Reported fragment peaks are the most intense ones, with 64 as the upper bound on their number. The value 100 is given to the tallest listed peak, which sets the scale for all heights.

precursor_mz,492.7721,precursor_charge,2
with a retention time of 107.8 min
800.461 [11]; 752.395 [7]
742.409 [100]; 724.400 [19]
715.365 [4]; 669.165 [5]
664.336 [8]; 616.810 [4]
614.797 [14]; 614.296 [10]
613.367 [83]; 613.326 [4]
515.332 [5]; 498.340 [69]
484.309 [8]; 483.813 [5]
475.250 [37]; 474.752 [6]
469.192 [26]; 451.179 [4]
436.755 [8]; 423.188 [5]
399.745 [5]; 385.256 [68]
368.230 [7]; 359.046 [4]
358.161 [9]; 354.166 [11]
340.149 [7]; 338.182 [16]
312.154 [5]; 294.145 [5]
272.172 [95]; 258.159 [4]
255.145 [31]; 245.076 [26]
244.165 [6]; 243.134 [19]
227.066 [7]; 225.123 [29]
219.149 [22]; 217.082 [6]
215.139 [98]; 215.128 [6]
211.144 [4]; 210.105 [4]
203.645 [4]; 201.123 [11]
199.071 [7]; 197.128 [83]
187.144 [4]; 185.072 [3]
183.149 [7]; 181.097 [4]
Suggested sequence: ELEDILPR
Reliability: almost certain
Close rivals: none found
Chemical formula: C43H73N11O15 | Calculated monoisotopic mass: 983.5288 Da | Mass error: +0.9 ppm | Matched intensity: 68% | Backbone bonds with an ion: 5 of 7 | Order not fixed by the main ion series: E1-L2, P7-R8
Ions assigned:
800.461 [11] <?>; 752.395 [7] <?>
742.409 [100] <y_6>; 724.400 [19] <y_6-18>
715.365 [4] <?>; 669.165 [5] <?>
664.336 [8] <?>; 616.810 [4] <?>
614.797 [14] <?>; 614.296 [10] <?>
613.367 [83] <y_5>; 613.326 [4] <?>
515.332 [5] <?>; 498.340 [69] <y_4>
484.309 [8] <?>; 483.813 [5] <?>
475.250 [37] <?>; 474.752 [6] <?>
469.192 [26] <b_4-18>; 451.179 [4] <?>
436.755 [8] <?>; 423.188 [5] <?>
399.745 [5] <?>; 385.256 [68] <y_3>
368.230 [7] <y_3-17>; 359.046 [4] <?>
358.161 [9] <internal LED>; 354.166 [11] <b_3-18>
340.149 [7] <internal LED-18>; 338.182 [16] <?>
312.154 [5] <?>; 294.145 [5] <?>
272.172 [95] <y_2>; 258.159 [4] <?>
255.145 [31] <y_2-17>; 245.076 [26] <internal ED>
244.165 [6] <?>; 243.134 [19] <b_2>
227.066 [7] <internal ED-18>; 225.123 [29] <b_2-18>
219.149 [22] <?>; 217.082 [6] <internal ED-28>
215.139 [98] <a_2>; 215.128 [6] <?>
211.144 [4] <internal LP>; 210.105 [4] <?>
203.645 [4] <?>; 201.123 [11] <?>
199.071 [7] <?>; 197.128 [83] <?>
187.144 [4] <?>; 185.072 [3] <?>
183.149 [7] <internal LP-28>; 181.097 [4] <?>

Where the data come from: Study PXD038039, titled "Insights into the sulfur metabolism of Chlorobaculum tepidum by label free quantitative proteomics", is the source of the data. The sample was prepared from Chlorobaculum tepidum TLS. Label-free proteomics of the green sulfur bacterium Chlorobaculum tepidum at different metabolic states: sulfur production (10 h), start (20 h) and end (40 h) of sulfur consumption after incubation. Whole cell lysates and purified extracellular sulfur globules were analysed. Experimental condition: material: whole cell lysate; time: 40 hours post incubation. Protease for the digest: trypsin. Which fragmentation method? HCD.